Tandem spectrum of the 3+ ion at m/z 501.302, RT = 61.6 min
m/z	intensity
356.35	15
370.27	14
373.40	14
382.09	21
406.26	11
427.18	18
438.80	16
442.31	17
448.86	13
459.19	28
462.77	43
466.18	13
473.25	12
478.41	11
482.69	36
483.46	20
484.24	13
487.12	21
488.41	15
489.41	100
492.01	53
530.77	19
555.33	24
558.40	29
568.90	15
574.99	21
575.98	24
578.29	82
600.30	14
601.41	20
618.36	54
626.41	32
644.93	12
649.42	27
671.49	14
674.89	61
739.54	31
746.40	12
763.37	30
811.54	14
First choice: SKLILAINAGSSSLK
Est. probability: 90%
Share of listed intensity explained: 37%; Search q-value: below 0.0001; Measured neutral mass: 1500.884 Da
Explained peaks:
b7++ 370.27
y8++ 382.09
b8++ 427.18
y9++ 438.80
b4 442.31
b9++ 462.77
y11++ 530.77
b5 555.33
y6 578.29
b6 626.41
y7 649.42
b7 739.54
y8-NH3 746.40
y8 763.37

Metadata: organism=Staphylococcus aureus subsp. aureus str. Newman. The sample: strain: Newman; material: cells; medium: chemically defined medium without methionine; treatment: methionine addition after methionine deprivation; dose: 10 mM methionine; time: 240 min after methionine addition; method: Orbitrap Elite, label-free. The protease used was trypsin. Fragmented by CID. Fragment tolerance: 0.5 m/z.